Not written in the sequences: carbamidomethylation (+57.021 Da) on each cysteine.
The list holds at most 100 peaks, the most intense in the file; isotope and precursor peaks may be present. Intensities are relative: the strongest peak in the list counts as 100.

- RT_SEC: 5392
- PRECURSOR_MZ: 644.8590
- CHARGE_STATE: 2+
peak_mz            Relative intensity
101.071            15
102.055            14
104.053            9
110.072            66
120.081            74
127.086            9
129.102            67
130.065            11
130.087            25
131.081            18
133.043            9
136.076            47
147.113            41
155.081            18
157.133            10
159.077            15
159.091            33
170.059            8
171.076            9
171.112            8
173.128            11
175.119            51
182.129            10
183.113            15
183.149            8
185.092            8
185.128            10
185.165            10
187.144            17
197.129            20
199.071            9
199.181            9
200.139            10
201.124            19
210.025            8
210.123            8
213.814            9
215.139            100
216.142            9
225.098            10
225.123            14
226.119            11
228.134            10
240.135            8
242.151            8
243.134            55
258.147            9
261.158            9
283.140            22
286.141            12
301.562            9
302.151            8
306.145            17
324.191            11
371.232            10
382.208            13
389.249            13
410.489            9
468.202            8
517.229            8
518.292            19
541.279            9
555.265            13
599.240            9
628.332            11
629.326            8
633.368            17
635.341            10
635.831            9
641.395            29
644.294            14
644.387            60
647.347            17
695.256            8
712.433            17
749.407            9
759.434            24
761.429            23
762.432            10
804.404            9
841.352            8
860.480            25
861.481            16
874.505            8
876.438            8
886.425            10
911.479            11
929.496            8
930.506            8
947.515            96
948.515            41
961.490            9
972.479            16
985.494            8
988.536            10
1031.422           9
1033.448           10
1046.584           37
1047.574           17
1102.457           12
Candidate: ELVSTLQETIR - 0.99
Modifications: none
Molecular formula: C55H97N15O20
Precursor mass error: +0.0 ppm
Explained intensity: 31%
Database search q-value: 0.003
Neutral mass: 1287.703 Da
Labelled peaks: 101.071 -> immonium Q, 102.055 -> a1, 175.119 -> y1, 215.139 -> a2, 216.142 -> a2 iso1, 225.123 -> b2-H2O, 243.134 -> b2, 324.191 -> b3-H2O, 389.249 -> y3, 518.292 -> y4, 629.326 -> y5-NH3, 759.434 -> y6, 860.480 -> y7, 861.481 -> y7 iso1, 929.496 -> y8-H2O, 930.506 -> y8-H2O iso1, 947.515 -> y8, 948.515 -> y8 iso1, 1046.584 -> y9

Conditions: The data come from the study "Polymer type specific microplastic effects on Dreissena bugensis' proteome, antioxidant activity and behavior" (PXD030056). The sample is from Dreissena rostriformis bugensis. Sample details: material: digestive gland. Digestion was done with trypsin. For these measurements the instrument was Q Exactive HF-X.